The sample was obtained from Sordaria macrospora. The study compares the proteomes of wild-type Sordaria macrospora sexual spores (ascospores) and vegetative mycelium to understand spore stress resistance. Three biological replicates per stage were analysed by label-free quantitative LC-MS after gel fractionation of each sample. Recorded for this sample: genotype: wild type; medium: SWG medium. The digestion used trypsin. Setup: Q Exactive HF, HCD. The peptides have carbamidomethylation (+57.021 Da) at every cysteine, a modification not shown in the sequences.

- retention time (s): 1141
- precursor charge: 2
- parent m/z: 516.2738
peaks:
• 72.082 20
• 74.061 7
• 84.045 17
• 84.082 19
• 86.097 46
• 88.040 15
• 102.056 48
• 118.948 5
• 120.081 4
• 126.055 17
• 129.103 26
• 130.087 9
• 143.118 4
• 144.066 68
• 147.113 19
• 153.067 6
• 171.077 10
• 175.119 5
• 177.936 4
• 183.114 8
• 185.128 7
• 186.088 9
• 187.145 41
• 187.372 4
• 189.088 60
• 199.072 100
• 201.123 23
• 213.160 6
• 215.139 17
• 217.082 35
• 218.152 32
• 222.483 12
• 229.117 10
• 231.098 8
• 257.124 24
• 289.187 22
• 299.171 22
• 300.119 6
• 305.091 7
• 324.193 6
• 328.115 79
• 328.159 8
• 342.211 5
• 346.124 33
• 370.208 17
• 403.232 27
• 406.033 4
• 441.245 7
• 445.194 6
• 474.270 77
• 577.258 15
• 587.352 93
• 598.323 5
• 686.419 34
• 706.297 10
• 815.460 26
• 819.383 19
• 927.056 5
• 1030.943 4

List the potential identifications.
DTEVLANAAK
ID confidence: 0.99
Next best: none in contention

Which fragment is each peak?
b2-H2O 199.072, y6 587.352, b3-H2O 328.115, y5 474.270, a2 189.088, Imm-E 102.056, Imm-L/I 86.097, b2 217.082, y7 686.419, b3 346.124, y2 218.152, y4 403.232, y8 815.460, y1-H2O 129.103, internal-ANA 257.124, y2-NH3 201.123, y3 289.187, internal-LAN 299.171, Imm-V 72.082, y1 147.113, Imm-K-NH3 84.082, Imm-E-H2O 84.045, internal-LANA 370.208, a1 88.040, internal-EV 229.117, y1-NH3 130.087, internal-AN 186.088, internal-TE 231.098, internal-LA 185.128, Imm-T 74.061, b4 445.194, internal-VL 213.160

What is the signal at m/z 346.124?
The annotation at m/z 346.124 is b3, which stands for the first 3 residues (DTE), charge 1+.

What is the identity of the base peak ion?
The peak at m/z 199.072 is assigned to b2-H2O, which represents the first 2 residues (DT), charge 1+ after loss of water.

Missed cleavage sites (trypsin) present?
There are none.

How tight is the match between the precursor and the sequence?
Calc. m/z 516.2720, error +3.4 ppm.